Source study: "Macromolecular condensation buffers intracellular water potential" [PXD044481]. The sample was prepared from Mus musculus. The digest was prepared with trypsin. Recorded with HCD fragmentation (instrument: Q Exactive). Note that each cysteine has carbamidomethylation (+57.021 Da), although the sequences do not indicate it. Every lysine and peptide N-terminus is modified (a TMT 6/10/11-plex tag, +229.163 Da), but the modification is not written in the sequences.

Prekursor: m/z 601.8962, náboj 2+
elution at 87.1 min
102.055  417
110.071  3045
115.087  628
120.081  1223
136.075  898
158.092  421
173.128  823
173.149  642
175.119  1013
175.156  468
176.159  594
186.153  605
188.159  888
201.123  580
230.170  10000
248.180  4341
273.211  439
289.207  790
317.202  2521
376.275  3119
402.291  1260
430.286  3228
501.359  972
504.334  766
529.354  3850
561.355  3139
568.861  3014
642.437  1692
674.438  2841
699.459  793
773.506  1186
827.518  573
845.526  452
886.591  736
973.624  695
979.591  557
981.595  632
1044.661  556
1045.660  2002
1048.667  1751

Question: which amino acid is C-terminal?
The residue is lysine (K).

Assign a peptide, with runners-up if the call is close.
1. SLVLGQK | 0.99

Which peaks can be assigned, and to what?
whole tag 230.170, a1 289.207, b1 317.202, y1 376.275, a2 402.291, b2 430.286, a3 501.359, y2 504.334, b3 529.354, y3 561.355, b4 642.437, y4 674.438, b5 699.459, y5 773.506, b6 827.518, y6 886.591

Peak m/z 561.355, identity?
The peak at m/z 561.355 comes from y3, that is, the last 3 residues (GQK), charge 1+.